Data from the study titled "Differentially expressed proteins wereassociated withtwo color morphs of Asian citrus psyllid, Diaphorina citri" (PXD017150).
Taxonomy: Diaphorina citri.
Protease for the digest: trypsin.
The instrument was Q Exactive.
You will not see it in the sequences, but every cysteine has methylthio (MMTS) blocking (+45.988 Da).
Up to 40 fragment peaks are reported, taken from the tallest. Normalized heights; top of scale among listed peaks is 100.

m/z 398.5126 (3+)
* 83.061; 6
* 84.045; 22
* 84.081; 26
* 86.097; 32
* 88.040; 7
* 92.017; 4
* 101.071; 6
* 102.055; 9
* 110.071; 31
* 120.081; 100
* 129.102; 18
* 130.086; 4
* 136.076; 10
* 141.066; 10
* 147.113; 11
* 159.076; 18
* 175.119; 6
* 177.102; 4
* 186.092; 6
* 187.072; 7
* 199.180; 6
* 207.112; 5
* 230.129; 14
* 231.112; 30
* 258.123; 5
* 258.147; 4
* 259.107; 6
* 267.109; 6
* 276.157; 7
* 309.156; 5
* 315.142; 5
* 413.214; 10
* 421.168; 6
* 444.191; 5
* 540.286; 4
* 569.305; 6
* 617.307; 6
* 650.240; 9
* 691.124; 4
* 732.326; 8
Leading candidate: QFGEDGFHEK (prob. 0.99)
Mods: none
Formula: C53H72N14O18
Theoretical neutral mass: 1192.5149 Da
Precursor mass error: +0.9 ppm
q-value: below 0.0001
Precursor neutral mass: 1192.516 Da
Stretches of unproven order: Q1-E4, G6-F7
Peak labels: 120.081: imm. F, 110.071: imm. H, 84.081: imm. K-NH3, 84.045: imm. E-H2O, 129.102: y1-H2O, 159.076: internal-GE-CO, 147.113: y1, 413.214: y3, 102.055: imm. E, 732.326: y6, 187.072: internal-GE, 88.040: imm. D, 276.157: y2, 267.109: internal-HE, 259.107: b2-NH3, 101.071: a1, 617.307: y5, 207.112: y3(2+), 309.156: y5(2+), 258.123: b2-H2O, 315.142: b3-H2O, 444.191: b4-H2O, 258.147: y2-H2O, 130.086: y1-NH3